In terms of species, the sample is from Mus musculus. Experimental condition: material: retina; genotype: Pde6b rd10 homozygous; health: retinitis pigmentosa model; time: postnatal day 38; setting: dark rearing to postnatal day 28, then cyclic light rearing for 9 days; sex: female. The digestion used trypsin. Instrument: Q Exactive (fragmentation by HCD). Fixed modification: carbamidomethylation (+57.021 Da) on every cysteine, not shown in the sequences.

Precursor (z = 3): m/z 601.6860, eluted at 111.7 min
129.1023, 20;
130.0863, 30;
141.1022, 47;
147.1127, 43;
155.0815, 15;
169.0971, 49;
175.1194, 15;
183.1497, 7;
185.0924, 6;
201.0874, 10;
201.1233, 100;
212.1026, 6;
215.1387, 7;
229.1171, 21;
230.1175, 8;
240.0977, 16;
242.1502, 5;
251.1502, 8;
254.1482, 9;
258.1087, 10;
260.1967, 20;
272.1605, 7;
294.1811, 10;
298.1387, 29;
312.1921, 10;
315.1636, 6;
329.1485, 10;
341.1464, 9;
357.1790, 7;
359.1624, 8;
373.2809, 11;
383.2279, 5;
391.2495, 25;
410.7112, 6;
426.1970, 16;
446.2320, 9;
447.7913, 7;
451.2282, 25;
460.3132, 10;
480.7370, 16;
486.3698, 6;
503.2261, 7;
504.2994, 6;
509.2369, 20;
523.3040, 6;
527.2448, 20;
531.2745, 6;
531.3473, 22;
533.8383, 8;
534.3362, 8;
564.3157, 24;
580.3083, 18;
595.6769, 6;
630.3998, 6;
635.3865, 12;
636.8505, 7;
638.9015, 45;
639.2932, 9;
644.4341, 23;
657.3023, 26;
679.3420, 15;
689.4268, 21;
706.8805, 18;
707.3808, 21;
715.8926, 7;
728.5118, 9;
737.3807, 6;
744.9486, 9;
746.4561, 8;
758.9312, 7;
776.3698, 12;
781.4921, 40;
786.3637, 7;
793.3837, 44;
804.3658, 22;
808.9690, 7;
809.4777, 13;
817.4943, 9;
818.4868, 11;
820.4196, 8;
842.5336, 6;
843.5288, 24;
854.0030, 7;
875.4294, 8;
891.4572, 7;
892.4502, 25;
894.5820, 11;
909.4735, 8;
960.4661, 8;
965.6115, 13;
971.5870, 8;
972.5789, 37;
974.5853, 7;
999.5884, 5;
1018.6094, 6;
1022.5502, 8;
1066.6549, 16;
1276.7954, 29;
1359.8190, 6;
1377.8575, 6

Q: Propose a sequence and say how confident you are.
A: PAEQTPLTALHLASLIK (firm)

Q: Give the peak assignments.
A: y1 +K (147.1127); y2 +I (260.1967); y3 +L (373.2809); y4 +S (460.3132); y5 +A (531.3473); y6 +L (644.4341); y7 +H (781.4921); y7^2+ (391.2495); y8 +L (894.5820); y8^2+ (447.7913); y9 +A (965.6115); y10 +T (1066.6549); y10^2+ (533.8383); y12 +PL (1276.7954); y12^2+ (638.9015); y13 +T (1377.8575); y13^2+ (689.4268); b2 +PA (169.0971); b3 +E (298.1387); b4 +Q (426.1970); b5 +T (527.2448); b7 +PL (737.3807); b9 +TA (909.4735); b10 +L (1022.5502); b11^2+ +H (580.3083); b12^2+ +L (636.8505); y1-H2O (129.1023); y1-NH3 (130.0863); y14-NH3^2+ (744.9486); y15-H2O^2+ (808.9690); b5-H2O (509.2369); b8-H2O (820.4196); b9-H2O (891.4572); b14-H2O^2+ (706.8805); a2 (141.1022); parent-H2O^3+ (595.6769); int AE (201.0874); int SL (201.1233); int LT (215.1387); int EQ-H2O (240.0977); int LH (251.1502); int LAS-H2O (254.1482); int EQ (258.1087); int LAS (272.1605); int TPL-H2O (294.1811); int TPL (312.1921); int PLTA (383.2279); y10^2+ 13C (534.3362); b14-H2O^2+ 13C (707.3808); y15-H2O^2+ 13C (809.4777)

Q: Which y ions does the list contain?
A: y1, y2, y3, y4, y5, y6, y7, y8, y9, y10, y12 and y13.

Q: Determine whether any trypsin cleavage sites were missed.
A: It has none.

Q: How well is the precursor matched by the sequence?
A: The mass error is +3.3 ppm, as the calculated m/z is 601.6840.